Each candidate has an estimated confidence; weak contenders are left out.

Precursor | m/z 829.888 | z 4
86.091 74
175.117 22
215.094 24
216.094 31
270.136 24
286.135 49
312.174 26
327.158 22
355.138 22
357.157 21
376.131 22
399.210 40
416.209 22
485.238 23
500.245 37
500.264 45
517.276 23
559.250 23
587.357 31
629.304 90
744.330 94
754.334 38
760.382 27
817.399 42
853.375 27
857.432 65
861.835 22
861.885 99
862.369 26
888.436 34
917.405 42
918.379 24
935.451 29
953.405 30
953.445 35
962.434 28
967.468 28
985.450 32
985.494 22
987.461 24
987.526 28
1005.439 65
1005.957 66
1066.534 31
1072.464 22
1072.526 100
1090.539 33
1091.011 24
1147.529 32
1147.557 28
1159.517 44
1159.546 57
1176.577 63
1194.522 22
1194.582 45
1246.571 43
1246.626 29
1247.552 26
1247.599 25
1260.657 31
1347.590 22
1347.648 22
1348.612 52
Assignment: IGTSTSFDSGIAGLSSISQC[Carbamidomethyl]TSSSQLDETSHR
Confidence: 0.90
Could also be: nothing close
Modified residues: carbamidomethylation on C20; Chemical formula: C134H218N40O56S; Monoisotopic mass: 3315.5161 Da; Share of listed intensity explained: 34%; Protein match: Kinesin-like protein KIF20A (KIF20A, O95235); Protein positions: 251-282; Species: Homo sapiens; Measured neutral mass: 3315.523 Da; Stretches of unproven order: I1-G10, I11-G13, S15-I17, S18-Q19, Q25-L26
Peak labels:
175.117	y1
312.174	y2
376.131	int SQC[Carbamidomethyl]
399.210	y3
500.264	y4
629.304	y5
744.330	y6
754.334	y13++
861.885	y15++
953.405	b10
967.468	y8-H2O
985.450	y8
1005.439	y18++
1159.546	y10
1194.582	b13
1246.571	y11
1347.590	y12

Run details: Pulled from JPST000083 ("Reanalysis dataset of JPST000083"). Species sampled: Homo sapiens. Experimental condition: strain: 414C2 induced pluripotent stem cell line; material: cells. Digestion of the proteins employed trypsin. Instrument used: TripleTOF 5600.